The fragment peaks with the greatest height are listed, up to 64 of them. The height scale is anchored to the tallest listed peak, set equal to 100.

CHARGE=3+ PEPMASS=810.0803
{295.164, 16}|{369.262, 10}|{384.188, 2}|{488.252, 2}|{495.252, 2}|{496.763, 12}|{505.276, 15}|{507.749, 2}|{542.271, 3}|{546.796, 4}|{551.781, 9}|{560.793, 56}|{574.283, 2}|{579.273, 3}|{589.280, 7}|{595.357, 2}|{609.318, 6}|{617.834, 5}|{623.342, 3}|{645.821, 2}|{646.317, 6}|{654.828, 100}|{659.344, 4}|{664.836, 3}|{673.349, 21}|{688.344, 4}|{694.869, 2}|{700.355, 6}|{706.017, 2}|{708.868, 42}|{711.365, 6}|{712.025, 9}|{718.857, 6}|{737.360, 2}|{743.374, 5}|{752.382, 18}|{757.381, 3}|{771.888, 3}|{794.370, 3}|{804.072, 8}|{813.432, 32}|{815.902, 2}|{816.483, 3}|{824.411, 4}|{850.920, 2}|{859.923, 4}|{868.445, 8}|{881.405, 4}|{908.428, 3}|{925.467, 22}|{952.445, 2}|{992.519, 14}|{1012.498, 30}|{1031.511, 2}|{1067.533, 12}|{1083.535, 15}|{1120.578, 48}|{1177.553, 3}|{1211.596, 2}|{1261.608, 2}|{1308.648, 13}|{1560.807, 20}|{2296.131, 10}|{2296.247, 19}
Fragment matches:
| m/z | ion |
|---|---|
| 295.164 | y2+ +YI |
| 495.252 | y4+ +EA |
| 623.342 | y5+ +K |
| 868.445 | y8+ +SAS |
| 925.467 | y9+ +G |
| 1012.498 | y10+ +S |
| 1083.535 | y11+ +A |
| 542.271 | y11++ |
| 1211.596 | y12+ +Q |
| 1308.648 | y13+ +P |
| 654.828 | y13++ |
| 718.857 | y14++ +Q |
| 369.262 | b3+ +IVR |
| 595.357 | b5+ +PE |
| 992.519 | b9+ |
| 496.763 | b9++ |
| 1120.578 | b10+ +Q |
| 560.793 | b10++ |
| 609.318 | b11++ +P |
| 673.349 | b12++ +Q |
| 708.868 | b13++ +A |
| 752.382 | b14++ +S |
| 824.411 | b16++ +GS |
| 859.923 | b17++ +A |
| 1067.533 | b21++ |
| 645.821 | y13-H2O++ |
| 646.317 | y13-NH3++ |
| 488.252 | b9-NH3++ |
| 664.836 | b12-NH3++ |
| 700.355 | b13-NH3++ |
| 743.374 | b14-H2O++ |
| 771.888 | b15-H2O++ |
| 815.902 | b16-NH3++ |
| 850.920 | b17-H2O++ |
| 804.072 | parent-H2O+++ |
| 384.188 | internal-PQAS |
ID: IVRPENGPEQPQASGSASKEAYI - 99%
Formula: C104H166N30O37
Mass error: +6.6 ppm
Backbone bonds with an ion: 14 of 22
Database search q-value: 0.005
Protein: Transporter (Cadr_000020682, A0A5N4D091)
Species: Camelus dromedarius
Measured neutral mass: 2427.219 Da
Residues whose order the peaks leave open: I1-R3, P4-E5, N6-E9, E20-A21, Y22-I23

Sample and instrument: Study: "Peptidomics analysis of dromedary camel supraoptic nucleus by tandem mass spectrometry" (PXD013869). The material is from Camelus dromedarius. Seasonal peptidomics of the dromedary camel supraoptic nucleus, part of a study linking hypothalamo-neurohypophyseal system adaptation to summer dehydration. Tissue extracts from summer (n=3) and winter (n=4) animals were pooled by season, fractionated by HPLC, and peptide-containing fractions were characterized by LC-MS/MS for qualitative comparison. Recorded for this sample: run type: fraction series; material: supraoptic nucleus; setting: winter; extract: aqueous 2,5-dihydroxybenzoic acid extract, C18 HPLC fraction. Prep note: protease digestion skipped. The measurements were made on impact HD.